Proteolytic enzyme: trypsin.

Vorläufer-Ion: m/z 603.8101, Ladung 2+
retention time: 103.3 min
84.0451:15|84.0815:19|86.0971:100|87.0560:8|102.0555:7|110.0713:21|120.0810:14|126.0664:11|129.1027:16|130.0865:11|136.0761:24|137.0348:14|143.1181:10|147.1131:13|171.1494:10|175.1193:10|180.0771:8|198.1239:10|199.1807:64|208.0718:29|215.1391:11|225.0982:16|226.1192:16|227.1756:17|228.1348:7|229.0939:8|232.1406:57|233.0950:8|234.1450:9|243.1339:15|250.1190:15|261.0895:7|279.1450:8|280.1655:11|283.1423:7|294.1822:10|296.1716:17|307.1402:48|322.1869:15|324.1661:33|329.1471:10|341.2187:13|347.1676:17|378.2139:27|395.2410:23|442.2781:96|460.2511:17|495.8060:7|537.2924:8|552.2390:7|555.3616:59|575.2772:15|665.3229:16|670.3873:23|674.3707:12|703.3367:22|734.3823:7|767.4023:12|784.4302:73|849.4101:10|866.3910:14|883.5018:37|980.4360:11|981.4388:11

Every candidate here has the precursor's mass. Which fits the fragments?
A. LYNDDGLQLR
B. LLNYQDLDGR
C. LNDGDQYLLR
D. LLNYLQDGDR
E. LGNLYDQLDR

B. A count of matched b and y ions gives 1 for A, 9 for B, 2 for C, 7 for D and 1 for E.

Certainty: very high
Fragment matches: 175.1193 y1 +R, 232.1406 y2 +G, 347.1676 y3 +D, 460.2511 y4 +L, 575.2772 y5 +D, 703.3367 y6 +Q, 980.4360 y8 +NY, 227.1756 b2 +LL, 341.2187 b3 +N, 199.1807 a2, 84.0451 Q-NH3 immonium, 86.0971 L/I immonium, 87.0560 N immonium, 136.0761 Y immonium, 981.4388 y8+i